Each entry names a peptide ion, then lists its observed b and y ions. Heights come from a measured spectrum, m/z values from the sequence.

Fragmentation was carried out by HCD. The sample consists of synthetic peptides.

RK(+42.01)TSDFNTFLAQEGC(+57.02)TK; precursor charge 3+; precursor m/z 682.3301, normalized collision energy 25
#1 147.11 [7] y1
#2 248.16 [5] y2
#3 361.66 [6] y6^2
#4 389.20 [1] b6^2
#5 397.18 [5] y7^2
#6 408.19 [6] y3
#7 428.26 [2] b3
#8 446.22 [11] b7^2
#9 453.72 [11] y8^2
#10 465.21 [26] y4
#11 496.74 [62] b8^2
#12 515.29 [1] b4
#13 527.26 [6] y9^2
#14 570.28 [19] b9^2
#15 594.26 [25] y5
#16 626.82 [20] b10^2
#17 630.32 [16] b5
#18 662.34 [10] b11^2
#19 722.31 [41] y6
#20 777.39 [19] b6
#21 790.89 [7] b13^2
#22 793.35 [100] y7
#23 891.43 [22] b7
#24 906.43 [73] y8
#25 992.48 [39] b8
#26 1053.50 [24] y9
#27 1139.55 [28] b9
#28 1154.55 [7] y10
#29 1252.63 [8] b10
#30 1323.67 [5] b11

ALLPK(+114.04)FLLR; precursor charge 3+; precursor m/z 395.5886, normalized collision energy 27
#1 175.12 [6] y1
#2 185.13 [21] b2
#3 288.20 [7] y2
#4 298.21 [3] b3
#5 395.75 [3] y5^2
#6 401.29 [9] y3
#7 444.28 [100] y6^2
#8 500.82 [19] y7^2
#9 548.36 [21] y4
#10 790.49 [9] y5
#11 887.55 [8] y6

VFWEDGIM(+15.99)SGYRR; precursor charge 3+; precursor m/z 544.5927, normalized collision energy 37
#1 175.12 [46] y1
#2 247.14 [24] b2
#3 276.16 [2] y4^2
#4 319.67 [5] y5^2
#5 393.19 [7] y6^2
#6 478.24 [100] y8^2
#7 535.76 [44] y9^2
#8 551.30 [7] y4
#9 600.28 [66] y10^2
#10 638.34 [10] y5
#11 693.32 [83] y11^2
#12 766.85 [17] y12^2
#13 785.37 [5] y6

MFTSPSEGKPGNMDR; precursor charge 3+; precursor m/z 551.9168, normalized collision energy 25
#1 175.12 [3] y1
#2 279.12 [19] b2
#3 345.16 [4] y6^2
#4 380.16 [6] b3
#5 421.19 [1] y3
#6 437.71 [2] y8^2
#7 502.23 [4] y9^2
#8 545.75 [4] y10^2
#9 594.28 [60] y11^2
#10 637.79 [34] y12^2
#11 688.32 [100] y13^2
#12 689.30 [29] y6
#13 761.85 [37] y14^2
#14 874.42 [3] y8
#15 1187.55 [1] y11

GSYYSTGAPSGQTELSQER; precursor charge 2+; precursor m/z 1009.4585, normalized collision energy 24
#1 175.12 [3] y1
#2 304.16 [3] y2
#3 308.12 [8] b3
#4 432.22 [4] y3
#5 471.19 [5] b4
#6 519.25 [10] y4
#7 558.22 [3] b5
#8 616.30 [7] y11^2
#9 632.34 [6] y5
#10 651.82 [2] y12^2
#11 659.27 [2] b6
#12 716.29 [3] b7
#13 730.85 [3] y14^2
#14 761.38 [3] y6
#15 774.37 [6] y15^2
#16 787.33 [16] b8
#17 855.90 [5] y16^2
#18 862.43 [7] y7
#19 937.43 [2] y17^2
#20 990.49 [2] y8
#21 1047.51 [6] y9
#22 1134.54 [3] y10
#23 1156.49 [1] b12
#24 1231.59 [100] y11
#25 1302.63 [8] y12
#26 1359.65 [17] y13
#27 1460.70 [8] y14
#28 1547.73 [7] y15

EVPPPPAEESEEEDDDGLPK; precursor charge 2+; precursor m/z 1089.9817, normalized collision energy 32
#1 147.11 [5] y1
#2 229.12 [6] b2
#3 244.17 [78] y2
#4 326.17 [1] b3
#5 357.25 [2] y3
#6 414.27 [13] y4
#7 423.22 [2] b4
#8 529.30 [6] y5
#9 644.33 [4] y6
#10 759.35 [2] y7
#11 830.35 [6] y15^2
#12 878.87 [66] y16^2
#13 888.39 [2] y8
#14 927.40 [44] y17^2
#15 975.93 [100] y18^2
#16 1017.44 [2] y9
#17 1233.51 [3] y11
#18 1362.55 [2] y12
#19 1491.60 [2] y13
#20 1562.63 [2] y14
#21 1659.69 [6] y15
#22 1756.74 [12] y16
#23 1853.79 [4] y17

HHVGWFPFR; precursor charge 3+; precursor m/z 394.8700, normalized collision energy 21
#1 175.12 [5] y1
#2 210.12 [21] y3^2
#3 216.11 [3] b4^2
#4 275.13 [7] b2
#5 283.66 [7] y4^2
#6 309.15 [16] b5^2
#7 322.19 [5] y2
#8 374.19 [3] b3
#9 382.68 [12] b6^2
#10 419.24 [100] y3
#11 431.21 [9] b4
#12 566.31 [15] y4
#13 617.29 [37] b5
#14 752.39 [2] y5
#15 764.36 [7] b6

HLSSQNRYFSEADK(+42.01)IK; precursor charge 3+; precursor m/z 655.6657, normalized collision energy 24
#1 147.11 [4] y1
#2 251.15 [27] b2
#3 260.20 [1] y2
#4 338.18 [1] b3
#5 430.30 [4] y3
#6 567.28 [3] b9^2
#7 616.37 [1] y5
#8 675.32 [1] b11^2
#9 768.35 [9] b13^2
#10 814.41 [5] y13^2
#11 832.44 [2] y7
#12 853.40 [12] b14^2
#13 857.92 [100] y14^2
#14 909.94 [7] b15^2
#15 914.47 [41] y15^2

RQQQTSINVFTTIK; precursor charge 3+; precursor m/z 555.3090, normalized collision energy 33
#1 147.11 [32] y1
#2 207.12 [8] b3^2
#3 260.20 [19] y2
#4 271.15 [13] b4^2
#5 285.17 [19] b2
#6 321.67 [9] b5^2
#7 361.24 [18] y3
#8 413.23 [43] b3
#9 462.29 [30] y4
#10 528.28 [12] b9^2
#11 541.28 [42] b4
#12 609.36 [82] y5
#13 642.33 [27] b5
#14 708.43 [33] y6
#15 729.36 [76] b6
#16 822.47 [100] y7
#17 842.45 [18] b7
#18 935.56 [20] y8
#19 956.49 [26] b8
#20 1022.59 [12] y9
#21 1055.56 [3] b9

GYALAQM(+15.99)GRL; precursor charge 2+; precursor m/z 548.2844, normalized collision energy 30
#1 132.10 [9] y1
#2 221.09 [65] b2
#3 288.20 [2] y2
#4 292.13 [96] b3
#5 310.66 [6] y5^2
#6 345.22 [12] y3
#7 346.18 [12] y6^2
#8 402.72 [17] y7^2
#9 405.21 [8] b4
#10 438.24 [9] y8^2
#11 476.25 [5] b5
#12 492.26 [22] y4
#13 519.77 [1] y9^2
#14 620.32 [45] y5
#15 691.36 [100] y6
#16 804.44 [37] y7
#17 875.48 [31] y8

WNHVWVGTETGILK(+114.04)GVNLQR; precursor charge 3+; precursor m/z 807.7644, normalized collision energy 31
#1 175.12 [9] y1
#2 303.18 [7] y2
#3 416.26 [6] y3
#4 438.19 [23] b3
#5 464.77 [12] y7^2
#6 521.31 [16] y8^2
#7 530.30 [22] y4
#8 537.26 [16] b4
#9 577.85 [5] y9^2
#10 629.37 [7] y5
#11 634.30 [5] b11^2
#12 686.39 [100] y6
#13 723.34 [11] b5
#14 800.44 [5] y14^2
#15 822.40 [13] b6
#16 928.53 [55] y7
#17 980.47 [6] b8
#18 1041.62 [50] y8
#19 1154.70 [8] y9
#20 1211.72 [15] y10
#21 1267.59 [18] b11
#22 1312.77 [6] y11
#23 1380.67 [10] b12
#24 1493.75 [7] b13